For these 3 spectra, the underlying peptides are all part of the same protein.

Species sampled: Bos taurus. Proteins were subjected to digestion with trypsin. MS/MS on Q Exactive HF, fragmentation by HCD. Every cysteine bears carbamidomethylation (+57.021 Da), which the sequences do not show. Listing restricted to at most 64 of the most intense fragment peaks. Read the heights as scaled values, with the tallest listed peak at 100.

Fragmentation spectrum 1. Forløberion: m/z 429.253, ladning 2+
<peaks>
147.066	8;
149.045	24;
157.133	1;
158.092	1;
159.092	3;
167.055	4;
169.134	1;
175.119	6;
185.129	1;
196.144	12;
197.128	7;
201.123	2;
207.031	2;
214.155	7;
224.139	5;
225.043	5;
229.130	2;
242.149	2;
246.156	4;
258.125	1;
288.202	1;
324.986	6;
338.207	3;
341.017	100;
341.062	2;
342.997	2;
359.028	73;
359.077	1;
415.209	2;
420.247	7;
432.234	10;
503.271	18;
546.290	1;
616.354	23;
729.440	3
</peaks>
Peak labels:
- 175.119: y1+ +R
- 246.156: y2+ +A
- 432.234: y3+ +W
- 503.271: y4+ +A
- 616.354: y5+ +L
- 729.440: y6+ +L
- 242.149: b2+ +QL
- 158.092: y1-NH3+
- 229.130: y2-NH3+
- 415.209: y3-NH3+
- 224.139: b2-H2O+
- 338.207: b3-NH3+
- 214.155: a2+
- 420.247: prec-H2O++
- 159.092: immonium W
Ranking:
1. QLLAWAR (0.99)

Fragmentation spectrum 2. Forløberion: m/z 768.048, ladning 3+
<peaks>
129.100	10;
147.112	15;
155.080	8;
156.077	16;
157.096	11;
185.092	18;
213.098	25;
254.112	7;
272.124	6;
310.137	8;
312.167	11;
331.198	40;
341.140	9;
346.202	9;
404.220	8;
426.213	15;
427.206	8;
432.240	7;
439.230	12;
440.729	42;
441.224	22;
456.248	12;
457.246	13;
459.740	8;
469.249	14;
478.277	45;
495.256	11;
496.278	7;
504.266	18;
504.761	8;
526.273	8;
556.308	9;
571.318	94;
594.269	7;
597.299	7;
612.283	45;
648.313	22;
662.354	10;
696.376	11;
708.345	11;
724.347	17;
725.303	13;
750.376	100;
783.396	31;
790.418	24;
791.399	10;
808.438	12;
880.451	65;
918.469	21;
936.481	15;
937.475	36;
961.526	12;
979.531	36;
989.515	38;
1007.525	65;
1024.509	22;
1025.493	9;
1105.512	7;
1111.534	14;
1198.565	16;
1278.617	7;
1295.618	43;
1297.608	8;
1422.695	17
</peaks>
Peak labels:
- 147.112: y1+ +K
- 571.318: y5+
- 783.396: y7+ +PD
- 880.451: y8+ +P
- 440.729: y8++
- 937.475: y9+ +G
- 1024.509: y10+ +S
- 1111.534: y11+ +S
- 1198.565: y12+ +S
- 1295.618: y13+ +P
- 648.313: y13++
- 936.481: b8+
- 1007.525: b9+ +A
- 504.266: b9++
- 1422.695: b14+
- 129.100: y1-H2O+
- 478.277: b4-H2O+
- 662.354: b6-H2O+
- 790.418: b7-H2O+
- 791.399: b7-NH3+
- 918.469: b8-H2O+
- 459.740: b8-H2O++
- 989.515: b9-H2O+
- 495.256: b9-H2O++
- 979.531: a9+
- 155.080: internal-GP
- 157.096: internal-PS-CO
- 185.092: internal-PS
- 254.112: internal-PSS-H2O
- 272.124: internal-PSS
- 310.137: internal-PPD
- 469.249: internal-RPSQ
Ranking:
1. EPLRPSQQAPSSSGPPDPQAQK (0.99)

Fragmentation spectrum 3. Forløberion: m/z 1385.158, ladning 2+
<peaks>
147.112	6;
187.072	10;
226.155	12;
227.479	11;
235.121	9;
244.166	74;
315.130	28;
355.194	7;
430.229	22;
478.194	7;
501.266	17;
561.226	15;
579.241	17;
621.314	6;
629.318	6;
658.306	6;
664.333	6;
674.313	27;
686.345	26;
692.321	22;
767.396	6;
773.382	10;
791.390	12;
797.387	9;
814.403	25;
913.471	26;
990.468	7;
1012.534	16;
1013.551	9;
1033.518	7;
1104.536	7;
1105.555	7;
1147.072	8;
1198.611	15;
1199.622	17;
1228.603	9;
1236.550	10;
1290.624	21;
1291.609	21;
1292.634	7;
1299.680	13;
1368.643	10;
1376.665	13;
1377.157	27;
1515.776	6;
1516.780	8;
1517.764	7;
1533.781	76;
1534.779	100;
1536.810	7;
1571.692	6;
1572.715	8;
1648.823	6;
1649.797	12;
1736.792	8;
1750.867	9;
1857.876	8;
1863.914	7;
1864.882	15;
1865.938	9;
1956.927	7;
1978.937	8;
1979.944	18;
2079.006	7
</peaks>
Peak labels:
- 147.112: y1+ +K
- 244.166: y2+ +P
- 430.229: y4+ +GE
- 501.266: y5+ +A
- 629.318: y6+ +Q
- 686.345: y7+ +G
- 814.403: y8+ +Q
- 913.471: y9+ +V
- 1012.534: y10+ +V
- 1198.611: y11+ +W
- 1299.680: y12+ +T
- 1533.781: y14+ +PH
- 767.396: y14++
- 1648.823: y15+ +D
- 1863.914: y17+ +NT
- 1978.937: y18+ +D
- 187.072: b2+ +GE
- 315.130: b3+ +Q
- 478.194: b4+ +Y
- 579.241: b5+ +T
- 692.321: b6+ +L
- 791.390: b7+ +V
- 1236.550: b11+
- 1571.692: b14+ +PHT
- 226.155: y2-H2O+
- 355.194: y3-H2O+
- 797.387: y8-NH3+
- 1515.776: y14-H2O+
- 561.226: b5-H2O+
- 674.313: b6-H2O+
- 773.382: b7-H2O+
- 664.333: a6+
- 1376.665: prec-NH3++
- 235.121: internal-PH
- 621.314: internal-PHTWV
- 1199.622: y11+ 13C
- 1377.157: prec-NH3++ 13C
- 1516.780: y14-H2O+ 13C
- 1534.779: y14+ 13C
- 1979.944: y18+ 13C
Ranking:
1. GEQYTLVDNTDPHTWVVQGQAGEPK (0.99)

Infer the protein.
Envoplakin (EVPL, E1B9N6).